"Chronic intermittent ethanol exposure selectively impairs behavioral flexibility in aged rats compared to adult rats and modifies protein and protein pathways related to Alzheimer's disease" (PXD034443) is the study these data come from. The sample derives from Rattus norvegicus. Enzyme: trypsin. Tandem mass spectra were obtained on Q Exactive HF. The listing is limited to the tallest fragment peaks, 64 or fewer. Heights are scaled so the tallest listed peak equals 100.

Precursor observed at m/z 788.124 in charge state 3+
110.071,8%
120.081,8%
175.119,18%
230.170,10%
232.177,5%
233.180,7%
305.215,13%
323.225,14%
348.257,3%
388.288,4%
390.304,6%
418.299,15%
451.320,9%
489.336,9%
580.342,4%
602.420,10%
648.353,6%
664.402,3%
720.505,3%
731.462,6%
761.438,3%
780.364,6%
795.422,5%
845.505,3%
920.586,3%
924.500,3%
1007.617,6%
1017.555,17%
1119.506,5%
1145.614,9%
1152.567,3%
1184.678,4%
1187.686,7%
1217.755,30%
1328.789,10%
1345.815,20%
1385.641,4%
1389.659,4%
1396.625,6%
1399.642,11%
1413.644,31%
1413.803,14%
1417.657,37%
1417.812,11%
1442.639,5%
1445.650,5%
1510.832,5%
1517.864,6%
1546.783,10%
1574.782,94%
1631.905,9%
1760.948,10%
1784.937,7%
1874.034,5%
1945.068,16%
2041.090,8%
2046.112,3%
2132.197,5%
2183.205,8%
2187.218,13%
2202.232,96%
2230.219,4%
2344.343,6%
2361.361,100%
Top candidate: [TMTpro]-IAIENGDQPLSAELK[TMTpro]R (secure, 99%)
Mods: a TMTpro tag on the N-terminus and a TMTpro tag on K15 | Monoisotopic mass: 2361.3513 Da | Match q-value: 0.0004
Labelled peaks:
175.119 → y1
305.215 → intact tag
390.304 → a1
418.299 → b1
489.336 → b2
602.420 → b3
664.402 → y9-H2O++
720.505 → y3
731.462 → b4
845.505 → b5
920.586 → y5
1007.617 → y6
1017.555 → b7
1145.614 → b8
1217.755 → y8
1328.789 → y9-NH3
1345.815 → y9
1517.864 → y11
1631.905 → y12
1760.948 → y13
1874.034 → y14
1945.068 → y15